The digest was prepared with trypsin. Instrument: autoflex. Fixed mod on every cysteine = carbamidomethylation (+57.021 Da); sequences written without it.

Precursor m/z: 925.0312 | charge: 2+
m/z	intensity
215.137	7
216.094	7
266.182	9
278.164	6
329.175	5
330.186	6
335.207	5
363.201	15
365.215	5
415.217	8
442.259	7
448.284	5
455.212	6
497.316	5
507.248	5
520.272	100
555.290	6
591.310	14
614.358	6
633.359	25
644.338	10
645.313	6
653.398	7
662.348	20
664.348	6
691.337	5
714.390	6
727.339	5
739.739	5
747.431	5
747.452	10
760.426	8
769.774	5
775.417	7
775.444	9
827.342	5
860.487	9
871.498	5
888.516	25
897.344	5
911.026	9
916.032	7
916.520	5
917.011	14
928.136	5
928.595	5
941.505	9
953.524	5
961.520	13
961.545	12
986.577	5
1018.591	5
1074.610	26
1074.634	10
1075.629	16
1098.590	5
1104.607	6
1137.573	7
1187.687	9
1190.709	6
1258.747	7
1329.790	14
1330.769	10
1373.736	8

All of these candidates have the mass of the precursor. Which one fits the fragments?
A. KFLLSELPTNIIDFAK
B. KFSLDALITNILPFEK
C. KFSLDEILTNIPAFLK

KFSLDALITNILPFEK, labeled B. Matched b and y fragment ions: 1 for A, 13 for B and 3 for C.

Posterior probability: 0.99
Fragment ions:
internal-IT 215.137
a3 335.207
b3 363.201
y4 520.272
b5 591.310
y5 633.359
b6-H2O 644.338
b6-NH3 645.313
b6 662.348
b7 775.444
y7 860.487
b8-NH3 871.498
b8 888.516
precursor-H2O(2+) 916.032
precursor-NH3(2+) 916.520
y8 961.545
y9 1074.610
y10 1187.687
y11 1258.747
b12 1329.790